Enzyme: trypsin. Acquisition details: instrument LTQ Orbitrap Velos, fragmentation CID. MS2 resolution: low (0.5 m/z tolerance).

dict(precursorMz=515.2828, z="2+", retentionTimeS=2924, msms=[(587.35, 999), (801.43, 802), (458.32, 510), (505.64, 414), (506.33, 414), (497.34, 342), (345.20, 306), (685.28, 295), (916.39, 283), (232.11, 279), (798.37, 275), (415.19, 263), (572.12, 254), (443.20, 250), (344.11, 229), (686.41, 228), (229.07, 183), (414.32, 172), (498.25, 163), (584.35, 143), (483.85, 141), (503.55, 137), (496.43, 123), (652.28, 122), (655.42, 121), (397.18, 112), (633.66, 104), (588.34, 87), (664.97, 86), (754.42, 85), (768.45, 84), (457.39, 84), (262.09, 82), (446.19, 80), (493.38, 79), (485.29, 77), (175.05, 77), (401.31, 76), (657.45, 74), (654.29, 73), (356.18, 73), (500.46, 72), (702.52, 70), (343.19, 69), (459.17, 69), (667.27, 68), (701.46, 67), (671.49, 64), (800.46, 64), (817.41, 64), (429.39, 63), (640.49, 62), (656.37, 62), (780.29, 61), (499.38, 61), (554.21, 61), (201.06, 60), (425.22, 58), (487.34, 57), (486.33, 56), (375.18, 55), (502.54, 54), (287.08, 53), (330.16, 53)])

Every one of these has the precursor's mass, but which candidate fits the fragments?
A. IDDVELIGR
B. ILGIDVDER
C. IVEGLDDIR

Result: A, IDDVELIGR. b and y ions matched to peaks: 15 for A, 5 for B and 4 for C.

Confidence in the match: very high, 99%
Ions assigned: 175.05 y1, 201.06 a2, 229.07 b2, 232.11 y2, 344.11 b3, 345.20 y3, 401.31 y7 2+, 415.19 a4, 425.22 b4-H2O, 443.20 b4, 458.32 y4, 459.17 y4 M+1, 506.33 prec-H2O 2+, 554.21 b5-H2O, 572.12 b5, 587.35 y5, 588.34 y5 M+1, 667.27 b6-H2O, 685.28 b6, 686.41 y6, 780.29 b7-H2O, 798.37 b7, 801.43 y7, 916.39 y8